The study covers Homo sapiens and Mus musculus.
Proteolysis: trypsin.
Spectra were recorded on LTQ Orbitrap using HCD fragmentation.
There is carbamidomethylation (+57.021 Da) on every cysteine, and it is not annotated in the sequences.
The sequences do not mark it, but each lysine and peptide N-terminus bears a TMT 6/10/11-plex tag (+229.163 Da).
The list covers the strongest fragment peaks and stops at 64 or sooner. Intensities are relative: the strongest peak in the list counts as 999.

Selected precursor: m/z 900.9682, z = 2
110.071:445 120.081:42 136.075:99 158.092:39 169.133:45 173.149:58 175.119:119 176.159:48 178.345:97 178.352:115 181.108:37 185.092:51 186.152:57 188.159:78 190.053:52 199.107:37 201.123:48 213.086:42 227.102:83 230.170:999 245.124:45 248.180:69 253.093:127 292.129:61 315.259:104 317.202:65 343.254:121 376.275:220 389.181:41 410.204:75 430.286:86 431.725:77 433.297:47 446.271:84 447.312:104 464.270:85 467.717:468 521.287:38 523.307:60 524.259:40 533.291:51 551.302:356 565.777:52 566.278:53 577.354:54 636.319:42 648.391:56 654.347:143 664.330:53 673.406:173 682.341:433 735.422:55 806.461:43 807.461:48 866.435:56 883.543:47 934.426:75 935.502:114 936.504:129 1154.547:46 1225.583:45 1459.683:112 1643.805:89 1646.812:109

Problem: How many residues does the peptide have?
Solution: Residues: 14.

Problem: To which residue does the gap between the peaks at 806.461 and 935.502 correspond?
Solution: A residue mass of 129.043, that of glutamate (E), matches the observed gap of 129.041.

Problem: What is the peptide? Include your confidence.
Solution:
- LSFASAEYQEALSR | 99%

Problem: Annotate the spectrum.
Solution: 120.08 -> immonium F; 136.08 -> immonium Y; 158.09 -> y1-NH3; 175.12 -> y1; 230.17 -> cleaved tag; 245.12 -> y2-NH3; 315.26 -> a1; 343.25 -> b1; 430.29 -> b2; 446.27 -> y4; 577.35 -> b3; 648.39 -> b4; 735.42 -> b5; 806.46 -> b6; 866.44 -> y7; 935.50 -> b7; 936.50 -> b7 isotope

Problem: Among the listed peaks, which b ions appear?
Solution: b1, b2, b3, b4, b5, b6 and b7.